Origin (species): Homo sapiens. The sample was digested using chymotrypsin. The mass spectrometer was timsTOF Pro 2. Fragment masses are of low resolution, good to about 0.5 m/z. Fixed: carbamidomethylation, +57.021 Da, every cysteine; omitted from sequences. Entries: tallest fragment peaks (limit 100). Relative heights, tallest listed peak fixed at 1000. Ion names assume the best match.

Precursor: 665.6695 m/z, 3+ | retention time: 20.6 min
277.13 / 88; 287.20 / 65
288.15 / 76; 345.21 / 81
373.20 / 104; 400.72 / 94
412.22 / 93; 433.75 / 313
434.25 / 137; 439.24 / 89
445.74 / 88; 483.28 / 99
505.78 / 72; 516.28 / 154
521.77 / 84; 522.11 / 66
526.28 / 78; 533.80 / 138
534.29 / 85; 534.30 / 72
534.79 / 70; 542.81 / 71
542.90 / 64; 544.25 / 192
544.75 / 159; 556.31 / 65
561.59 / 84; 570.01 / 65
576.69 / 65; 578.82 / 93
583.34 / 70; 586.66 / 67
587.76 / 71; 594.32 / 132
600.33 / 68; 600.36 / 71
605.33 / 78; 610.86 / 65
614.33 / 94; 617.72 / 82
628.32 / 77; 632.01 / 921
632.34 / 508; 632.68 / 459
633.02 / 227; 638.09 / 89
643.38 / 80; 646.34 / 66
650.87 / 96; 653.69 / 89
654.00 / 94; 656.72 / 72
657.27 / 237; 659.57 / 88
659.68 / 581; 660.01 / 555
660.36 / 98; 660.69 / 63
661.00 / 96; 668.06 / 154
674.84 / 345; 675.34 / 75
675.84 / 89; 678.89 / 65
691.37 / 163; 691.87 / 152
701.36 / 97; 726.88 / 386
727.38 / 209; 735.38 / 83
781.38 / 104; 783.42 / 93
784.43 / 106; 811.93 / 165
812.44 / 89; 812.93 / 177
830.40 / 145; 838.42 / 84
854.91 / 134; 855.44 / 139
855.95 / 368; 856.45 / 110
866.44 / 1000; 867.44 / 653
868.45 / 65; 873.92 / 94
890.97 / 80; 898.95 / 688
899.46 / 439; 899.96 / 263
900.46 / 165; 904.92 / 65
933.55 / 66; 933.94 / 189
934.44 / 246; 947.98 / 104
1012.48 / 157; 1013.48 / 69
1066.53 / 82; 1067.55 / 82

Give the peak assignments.
526.28 y4; 866.44 y7 +PKD; 433.75 y7(2+); 1066.53 y9 +TV; 533.80 y9(2+); 583.34 y10(2+) +V; 691.37 y12(2+) +SE; 726.88 y13(2+) +A; 783.42 y14(2+) +I; 811.93 y15(2+) +G; 898.95 y17(2+) +SS; 632.01 y18(3+) +P; 373.20 b4; 614.33 b7 +GIA; 701.36 b8 +S; 830.40 b9 +E; 735.38 b15(2+); 412.22 b5-H2O; 556.31 b12-H2O(2+); 659.68 precursor-H2O(3+); 867.44 y7 isotope

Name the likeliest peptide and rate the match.
TPSSGIASEVTVPKDRTSY [99%]

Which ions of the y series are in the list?
y4, y7, y9, y10, y12, y13, y14, y15, y17 and y18.

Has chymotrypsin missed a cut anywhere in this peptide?
It has none.

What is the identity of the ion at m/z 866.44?
m/z 866.44 is assigned as y7, that is, the last 7 residues (PKDRTSY), charge 1+.